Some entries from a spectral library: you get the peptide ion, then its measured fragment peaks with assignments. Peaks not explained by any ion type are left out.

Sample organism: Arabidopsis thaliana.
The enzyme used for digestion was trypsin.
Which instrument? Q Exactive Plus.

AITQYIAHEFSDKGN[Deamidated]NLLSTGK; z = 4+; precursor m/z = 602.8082
| 185.128 | 100 | <b2>
| 186.123 | 15 | <y2-H2O>
| 204.134 | 32 | <y2>
| 284.159 | 28 | <internal LST-H2O>
| 302.171 | 19 | <internal LST>
| 305.181 | 41 | <y3>
| 392.214 | 76 | <y4>
| 393.177 | 42 | <internal TQY>
| 505.298 | 23 | <y5>
| 516.787 | 18 | <y10++>
| 618.380 | 21 | <y6>
| 691.355 | 14 | <y13++>
| 732.419 | 97 | <y7>
| 746.858 | 14 | <y14-H2O++>
| 755.873 | 23 | <y14++>
| 824.403 | 33 | <y15++>
| 847.438 | 50 | <y8>
| 859.921 | 77 | <y16++>
| 904.470 | 94 | <y9>
| 916.455 | 33 | <y17++>
| 989.489 | 14 | <y18-NH3++>
| 997.998 | 60 | <y18++>
| 998.498 | 94 | <y18++ isotope>
| 1103.529 | 28 | <y20-H2O++>
| 1381.704 | 14 | <y13>
| 1510.738 | 16 | <y14>
P(correct): 85%
Alternatives: AITQYIAHEFSDKGNN[Deamidated]LLSTGK (10%)